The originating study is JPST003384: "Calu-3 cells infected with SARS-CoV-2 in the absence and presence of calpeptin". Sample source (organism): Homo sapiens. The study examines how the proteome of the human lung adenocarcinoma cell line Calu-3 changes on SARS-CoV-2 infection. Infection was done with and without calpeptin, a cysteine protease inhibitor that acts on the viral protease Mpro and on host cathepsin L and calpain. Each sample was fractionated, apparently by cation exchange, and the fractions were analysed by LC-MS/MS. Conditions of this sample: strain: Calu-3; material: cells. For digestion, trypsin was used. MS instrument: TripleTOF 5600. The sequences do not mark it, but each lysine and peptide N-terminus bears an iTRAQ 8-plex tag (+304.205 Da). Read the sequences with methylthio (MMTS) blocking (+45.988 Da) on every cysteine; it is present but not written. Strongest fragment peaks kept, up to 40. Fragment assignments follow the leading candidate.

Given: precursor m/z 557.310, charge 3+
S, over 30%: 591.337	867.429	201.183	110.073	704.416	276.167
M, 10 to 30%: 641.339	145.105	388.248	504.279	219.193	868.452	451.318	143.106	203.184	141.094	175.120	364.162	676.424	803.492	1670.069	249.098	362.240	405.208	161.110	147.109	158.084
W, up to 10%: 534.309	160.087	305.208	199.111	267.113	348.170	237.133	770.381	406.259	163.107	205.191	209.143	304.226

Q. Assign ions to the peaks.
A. 591.337 b3, 867.429 y7, 110.073 Imm-H, 704.416 b4, 276.167 y2, 641.339 y5, 504.279 y4, 175.120 y1, 364.162 internal PEH, 676.424 a4, 803.492 b5, 405.208 y3, 534.309 b2, 237.133 internal HV, 770.381 y6, 406.259 b1

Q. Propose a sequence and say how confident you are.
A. TQGLVPEHVETR (almost certain, 99%)

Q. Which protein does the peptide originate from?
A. Fer-1-like protein 5 (FER1L5, A0AVI2), residues 1667 to 1678; number of other genes with the same peptide: 1.